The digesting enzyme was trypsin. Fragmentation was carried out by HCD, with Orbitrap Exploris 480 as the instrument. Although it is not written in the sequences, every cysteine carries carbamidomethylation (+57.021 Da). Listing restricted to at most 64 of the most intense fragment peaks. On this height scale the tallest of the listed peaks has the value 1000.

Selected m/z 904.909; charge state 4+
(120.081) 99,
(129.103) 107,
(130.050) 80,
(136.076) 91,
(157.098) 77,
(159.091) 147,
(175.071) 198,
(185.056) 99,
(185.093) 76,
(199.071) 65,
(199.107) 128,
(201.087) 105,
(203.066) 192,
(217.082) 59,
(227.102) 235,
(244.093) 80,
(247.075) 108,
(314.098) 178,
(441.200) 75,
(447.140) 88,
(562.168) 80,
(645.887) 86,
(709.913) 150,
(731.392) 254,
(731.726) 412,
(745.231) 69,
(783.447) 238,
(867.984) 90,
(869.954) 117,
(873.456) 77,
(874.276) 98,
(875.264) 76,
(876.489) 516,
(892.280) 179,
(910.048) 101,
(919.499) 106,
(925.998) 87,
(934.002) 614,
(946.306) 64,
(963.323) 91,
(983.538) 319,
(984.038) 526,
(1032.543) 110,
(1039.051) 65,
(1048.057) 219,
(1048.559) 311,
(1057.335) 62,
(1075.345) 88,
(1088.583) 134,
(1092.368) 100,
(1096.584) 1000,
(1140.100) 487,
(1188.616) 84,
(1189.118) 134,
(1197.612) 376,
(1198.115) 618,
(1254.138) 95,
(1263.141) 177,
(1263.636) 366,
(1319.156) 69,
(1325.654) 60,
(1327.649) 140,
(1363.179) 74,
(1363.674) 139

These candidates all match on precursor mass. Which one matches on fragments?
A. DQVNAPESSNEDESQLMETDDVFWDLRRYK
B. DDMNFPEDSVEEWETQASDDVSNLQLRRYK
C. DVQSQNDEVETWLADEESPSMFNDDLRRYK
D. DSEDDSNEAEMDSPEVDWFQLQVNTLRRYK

The peptide is DSEDDSNEAEMDSPEVDWFQLQVNTLRRYK (D). A count of matched b and y ions gives 1 for A, 0 for B, 0 for C and 20 for D.

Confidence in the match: 0.99
Annotated peaks:
645.887  y10++
709.913  y11++
783.447  y12++
876.489  y13++
934.002  y14++
983.538  y15++
1048.057  y16++
1096.584  y17++
731.392  y17+++
1140.100  y18++
1197.612  y19++
1263.141  y20++
1327.649  y21++
1363.179  y22++
203.066  b2+
447.140  b4+
562.168  b5+
892.280  b8+
963.323  b9+
1092.368  b10+
129.103  y1-H2O+
867.984  y13-NH3++
1039.051  y16-H2O++
1188.616  y19-H2O++
1254.138  y20-H2O++
1319.156  y21-NH3++
185.056  b2-H2O+
314.098  b3-H2O+
745.231  b7-H2O+
874.276  b8-H2O+
875.264  b8-NH3+
1075.345  b10-NH3+
175.071  a2+
157.098  internal-SP-CO
185.093  internal-SP
199.071  internal-SE-H2O
199.107  internal-PE-CO
201.087  internal-EA
217.082  internal-SE
227.102  internal-PE
244.093  internal-NE
247.075  internal-MD
441.200  internal-PEVD
120.081  imm(F)
136.076  imm(Y)
159.091  imm(W)
731.726  y17+++ 13C
984.038  y15++ 13C
1048.559  y16++ 13C
1189.118  y19-H2O++ 13C
1198.115  y19++ 13C
1263.636  y20++ 13C
1363.674  y22++ 13C